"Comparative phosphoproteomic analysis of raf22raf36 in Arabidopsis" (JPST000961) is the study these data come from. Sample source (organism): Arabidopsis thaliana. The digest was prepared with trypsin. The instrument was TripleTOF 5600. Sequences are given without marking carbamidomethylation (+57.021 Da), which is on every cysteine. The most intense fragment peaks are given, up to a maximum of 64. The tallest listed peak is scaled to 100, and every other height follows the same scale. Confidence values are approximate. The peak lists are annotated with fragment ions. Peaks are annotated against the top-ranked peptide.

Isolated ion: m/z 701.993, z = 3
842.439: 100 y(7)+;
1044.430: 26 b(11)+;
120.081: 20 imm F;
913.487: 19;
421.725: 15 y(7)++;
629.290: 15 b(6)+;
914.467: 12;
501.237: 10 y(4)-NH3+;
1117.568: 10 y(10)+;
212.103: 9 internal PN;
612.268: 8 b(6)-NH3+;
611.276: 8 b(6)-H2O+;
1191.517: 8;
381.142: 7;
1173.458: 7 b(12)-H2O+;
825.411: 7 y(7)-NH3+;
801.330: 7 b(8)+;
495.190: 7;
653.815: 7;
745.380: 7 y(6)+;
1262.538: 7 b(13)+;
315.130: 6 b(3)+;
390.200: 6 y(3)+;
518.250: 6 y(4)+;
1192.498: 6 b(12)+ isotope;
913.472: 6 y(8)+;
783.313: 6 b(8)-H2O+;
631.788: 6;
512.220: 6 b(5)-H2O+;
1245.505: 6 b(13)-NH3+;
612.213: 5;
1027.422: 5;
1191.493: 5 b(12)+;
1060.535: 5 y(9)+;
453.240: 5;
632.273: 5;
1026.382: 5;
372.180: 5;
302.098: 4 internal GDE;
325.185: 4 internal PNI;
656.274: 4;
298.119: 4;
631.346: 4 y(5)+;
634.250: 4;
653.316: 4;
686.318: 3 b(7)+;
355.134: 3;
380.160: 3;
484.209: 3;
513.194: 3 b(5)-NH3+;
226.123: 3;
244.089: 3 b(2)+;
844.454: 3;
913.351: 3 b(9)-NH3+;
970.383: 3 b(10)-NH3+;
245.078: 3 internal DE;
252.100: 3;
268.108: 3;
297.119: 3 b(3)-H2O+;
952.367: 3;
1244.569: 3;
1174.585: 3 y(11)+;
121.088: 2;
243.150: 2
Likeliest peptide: QDATNVGDEGGFAPNIQENK
Confidence in the match: 99%
Mods: none; Chemical formula: C87H134N26O35; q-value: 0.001; Precursor neutral mass: 2102.957 Da; Specificity: one end was not made by the enzyme; Order taken from the database: Q1-D2, T4-V6, E18-K20